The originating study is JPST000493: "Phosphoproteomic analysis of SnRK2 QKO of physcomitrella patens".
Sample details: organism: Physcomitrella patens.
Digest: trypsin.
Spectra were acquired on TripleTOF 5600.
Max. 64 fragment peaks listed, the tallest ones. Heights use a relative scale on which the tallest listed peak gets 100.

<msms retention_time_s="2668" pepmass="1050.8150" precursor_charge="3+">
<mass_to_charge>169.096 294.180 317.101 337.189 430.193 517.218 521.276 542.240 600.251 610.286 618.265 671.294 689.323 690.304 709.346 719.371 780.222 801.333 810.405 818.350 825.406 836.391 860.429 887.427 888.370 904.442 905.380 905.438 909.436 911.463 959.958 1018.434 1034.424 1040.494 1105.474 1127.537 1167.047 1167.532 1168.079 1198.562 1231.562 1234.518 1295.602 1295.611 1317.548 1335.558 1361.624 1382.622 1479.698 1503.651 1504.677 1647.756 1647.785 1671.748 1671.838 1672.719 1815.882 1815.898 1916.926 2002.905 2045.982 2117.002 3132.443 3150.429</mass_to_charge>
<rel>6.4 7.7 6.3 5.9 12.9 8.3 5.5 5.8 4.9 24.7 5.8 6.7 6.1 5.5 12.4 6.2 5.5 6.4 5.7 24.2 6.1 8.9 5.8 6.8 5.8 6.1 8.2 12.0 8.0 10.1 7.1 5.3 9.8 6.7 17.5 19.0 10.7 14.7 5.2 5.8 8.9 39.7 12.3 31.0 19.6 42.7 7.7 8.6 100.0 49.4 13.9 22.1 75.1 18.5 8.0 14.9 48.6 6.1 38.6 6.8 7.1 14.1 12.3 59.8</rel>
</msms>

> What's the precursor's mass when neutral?
Result 3149.423 Da; calc: (m/z − 1.00728) × 3.

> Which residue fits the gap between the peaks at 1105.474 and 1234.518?
The separation is 129.044, consistent with glutamate (E) at residue mass 129.043.

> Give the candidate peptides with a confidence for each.
  DSNLSTAESEAETPAPAPSPASETTVNSDFK, probability 0.99

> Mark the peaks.
* 1479.698 = y14
* 1647.785 = y16
* 3150.429 = parent
* 1503.651 = b15
* 1815.882 = y18
* 1335.558 = b13
* 1234.518 = b12
* 1916.926 = y19
* 1295.611 = y12
* 610.286 = y5
* 818.350 = b8
* 1317.548 = b13-18
* 1127.537 = y10
* 1671.748 = b17
* 1105.474 = b11
* 2117.002 = y21
* 430.193 = b4
* 709.346 = y6
* 1167.047 = y23^2
* 911.463 = y8
* 1034.424 = b10
* 1231.562 = y24^2
* 1382.622 = y13
* 517.218 = b5
* 905.380 = b9
* 294.180 = y2
* 2045.982 = y20
* 1040.494 = y9
* 671.294 = b7-18
* 169.096 = internal PA
* 801.333 = b8-17
* 689.323 = b7
* 337.189 = internal PAPA
* 1198.562 = y11
* 618.265 = b6
* 888.370 = b9-17
* 810.405 = y7
* 521.276 = internal PAPAPS
* 600.251 = b6-18

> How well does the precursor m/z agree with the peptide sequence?
From the calculated m/z, 1050.8126, an error of +2.3 ppm follows.

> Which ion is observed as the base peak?
m/z: 1479.698 | Ion: y14 | Description: the last 14 residues (PSPASETTVNSDFK), charge 1+

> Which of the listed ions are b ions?
b4, b5, b6, b7, b8, b9, b10, b11, b12, b13, b15 and b17.

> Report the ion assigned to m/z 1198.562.
The signal at m/z 1198.562 corresponds to y11, namely the last 11 residues (ASETTVNSDFK), charge 1+.